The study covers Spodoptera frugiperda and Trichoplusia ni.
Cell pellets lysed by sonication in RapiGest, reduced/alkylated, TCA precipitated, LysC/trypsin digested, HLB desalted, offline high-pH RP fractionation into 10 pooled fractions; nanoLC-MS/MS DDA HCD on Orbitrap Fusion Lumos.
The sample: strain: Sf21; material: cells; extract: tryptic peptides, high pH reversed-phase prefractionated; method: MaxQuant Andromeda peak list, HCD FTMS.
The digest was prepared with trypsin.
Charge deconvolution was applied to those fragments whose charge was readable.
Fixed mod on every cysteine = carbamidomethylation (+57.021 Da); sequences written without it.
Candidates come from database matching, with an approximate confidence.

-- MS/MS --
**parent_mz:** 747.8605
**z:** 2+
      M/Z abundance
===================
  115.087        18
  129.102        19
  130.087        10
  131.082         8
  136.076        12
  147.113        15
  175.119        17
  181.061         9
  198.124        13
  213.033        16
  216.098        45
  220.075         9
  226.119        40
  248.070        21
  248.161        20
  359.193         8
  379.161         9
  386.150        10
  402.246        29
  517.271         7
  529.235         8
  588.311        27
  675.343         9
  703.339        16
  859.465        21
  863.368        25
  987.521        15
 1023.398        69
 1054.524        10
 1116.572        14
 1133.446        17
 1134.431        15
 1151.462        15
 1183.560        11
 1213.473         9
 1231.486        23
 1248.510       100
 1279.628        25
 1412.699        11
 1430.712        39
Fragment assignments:
mz,ion
129.10,y1-H2O+
130.09,y1-NH3+
147.11,y1+
248.16,y2+
359.19,y3-H2O+
529.24,b4+
703.34,y6-NH3+
1183.56,b10-CH4SO+
Best hit: ERQDVM[Oxidation]TLEETK 90%
Modifications: oxidation on M6 | Chemical formula: C60H103N17O25S | Calculated monoisotopic mass: 1493.7032 Da | Bond coverage: 3 of 11 | Observed mass: 1493.706 Da